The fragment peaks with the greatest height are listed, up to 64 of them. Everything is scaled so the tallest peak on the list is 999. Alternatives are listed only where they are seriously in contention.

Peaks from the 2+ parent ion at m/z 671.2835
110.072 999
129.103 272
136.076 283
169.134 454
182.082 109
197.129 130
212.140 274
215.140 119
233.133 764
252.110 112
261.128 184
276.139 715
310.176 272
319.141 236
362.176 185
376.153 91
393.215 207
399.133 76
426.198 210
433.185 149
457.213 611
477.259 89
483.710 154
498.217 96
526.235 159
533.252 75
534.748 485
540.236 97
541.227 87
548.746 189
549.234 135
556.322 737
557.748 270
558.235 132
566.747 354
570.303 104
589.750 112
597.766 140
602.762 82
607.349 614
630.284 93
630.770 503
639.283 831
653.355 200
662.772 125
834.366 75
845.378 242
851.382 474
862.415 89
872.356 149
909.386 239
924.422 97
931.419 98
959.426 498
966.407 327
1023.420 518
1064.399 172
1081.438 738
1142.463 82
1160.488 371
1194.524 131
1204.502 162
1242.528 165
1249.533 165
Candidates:
1. M[Oxidation]LDDFRDNHY	very high
PTMs: oxidation on M1
Intensity explained: 49%
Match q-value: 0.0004
Protein: Zinc finger and BTB domain-containing protein 1 (ZBTB1, Q9Y2K1)
Residues: 507-516
Measured neutral mass: 1340.552 Da
Fragment matches: {"182.082": "y1", "319.141": "y2", "433.185": "y3", "851.382": "y6", "426.198": "y6^2+", "966.407": "y7", "483.710": "y7^2+", "1081.438": "y8", "541.227": "y8^2+", "1194.524": "y9", "597.766": "y9^2+", "261.128": "b2", "376.153": "b3", "909.386": "b7", "1023.420": "b8", "1160.488": "b9", "834.366": "y6-NH3", "1064.399": "y8-NH3", "197.129": "b2-CH4SO", "845.378": "b7-CH4SO", "959.426": "b8-CH4SO", "1142.463": "b9-H2O", "233.133": "a2", "639.283": "parent-CH4SO^2+", "662.772": "parent-NH3^2+", "533.252": "int FRDN", "110.072": "imm. H", "136.076": "imm. Y"}

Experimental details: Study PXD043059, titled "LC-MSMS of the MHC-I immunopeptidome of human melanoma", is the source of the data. Source species: Homo sapiens. Recorded for this sample: extract: MHC class I immunoprecipitated peptides. The peptides were measured without protease digestion. Recorded on orbitrap.